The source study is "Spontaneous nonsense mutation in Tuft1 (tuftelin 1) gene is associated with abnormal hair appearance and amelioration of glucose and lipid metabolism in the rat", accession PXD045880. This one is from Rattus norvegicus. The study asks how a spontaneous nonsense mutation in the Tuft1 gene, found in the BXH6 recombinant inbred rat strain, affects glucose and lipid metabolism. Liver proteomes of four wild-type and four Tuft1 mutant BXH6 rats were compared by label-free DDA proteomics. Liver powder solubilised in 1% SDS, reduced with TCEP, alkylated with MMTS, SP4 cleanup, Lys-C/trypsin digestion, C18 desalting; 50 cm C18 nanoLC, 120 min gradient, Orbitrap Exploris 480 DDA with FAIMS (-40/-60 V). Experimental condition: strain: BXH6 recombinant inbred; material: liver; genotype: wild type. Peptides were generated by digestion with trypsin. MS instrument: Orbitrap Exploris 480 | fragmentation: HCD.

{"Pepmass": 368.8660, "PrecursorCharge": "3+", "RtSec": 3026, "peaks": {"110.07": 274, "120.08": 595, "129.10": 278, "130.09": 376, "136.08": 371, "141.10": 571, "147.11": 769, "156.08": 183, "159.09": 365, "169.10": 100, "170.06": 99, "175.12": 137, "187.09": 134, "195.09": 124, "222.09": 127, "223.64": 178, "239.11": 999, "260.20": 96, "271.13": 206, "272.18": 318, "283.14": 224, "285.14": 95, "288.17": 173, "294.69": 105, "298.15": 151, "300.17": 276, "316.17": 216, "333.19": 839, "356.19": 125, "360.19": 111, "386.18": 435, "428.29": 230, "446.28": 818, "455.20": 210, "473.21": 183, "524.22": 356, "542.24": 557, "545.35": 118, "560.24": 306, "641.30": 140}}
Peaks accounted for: 110.07 immonium H, 120.08 immonium F, 129.10 y1-H2O, 130.09 y1-NH3, 147.11 y1, 159.09 immonium W, 223.64 y3 2+, 239.11 b2, 272.18 internal LW-CO, 285.14 internal HF, 300.17 internal LW, 316.17 y2-NH3, 333.19 y2, 386.18 b3, 446.28 y3, 455.20 b4-H2O, 473.21 b4, 542.24 b5-H2O, 545.35 y4, 560.24 b5, 641.30 b6-H2O
Peptide candidates:
1. THFSSVLWK [very high]
Modified residues: none; Elemental formula: C53H77N13O13; Theoretical neutral mass: 1103.5764 Da; Mass error: -0.2 ppm; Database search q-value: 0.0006